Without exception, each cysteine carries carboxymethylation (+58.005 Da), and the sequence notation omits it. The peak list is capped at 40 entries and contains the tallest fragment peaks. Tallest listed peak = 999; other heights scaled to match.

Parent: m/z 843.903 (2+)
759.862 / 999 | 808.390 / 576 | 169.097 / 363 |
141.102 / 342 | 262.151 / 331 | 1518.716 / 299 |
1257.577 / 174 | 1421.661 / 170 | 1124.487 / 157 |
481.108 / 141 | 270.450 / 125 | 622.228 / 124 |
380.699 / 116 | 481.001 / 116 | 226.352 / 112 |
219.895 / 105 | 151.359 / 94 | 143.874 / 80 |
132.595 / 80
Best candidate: APPPSLTDCIGTVDSR, probability 0.90
Modified residues: only the fixed ones
Theoretical neutral mass: 1685.7931 Da
Backbone bonds with an ion: 5 of 15
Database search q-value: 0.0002
Protein's organism: Homo sapiens
Neutral mass: 1685.791 Da
Fragment annotation:
141.102	a(2)
169.097	b(2)
262.151	y(2)
759.862	y(14)++
808.390	y(15)++
1124.487	y(10)
1421.661	y(13)
1518.716	y(14)

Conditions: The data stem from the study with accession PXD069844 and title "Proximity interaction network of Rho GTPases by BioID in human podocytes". Species: Homo sapiens. Conditions of this sample: material: immortalized podocytes, streptavidin pulldown; treatment: BioID bait Rac1; genotype: nucleotide-free mutant. Digestion enzyme: trypsin. The instrument was Orbitrap Fusion.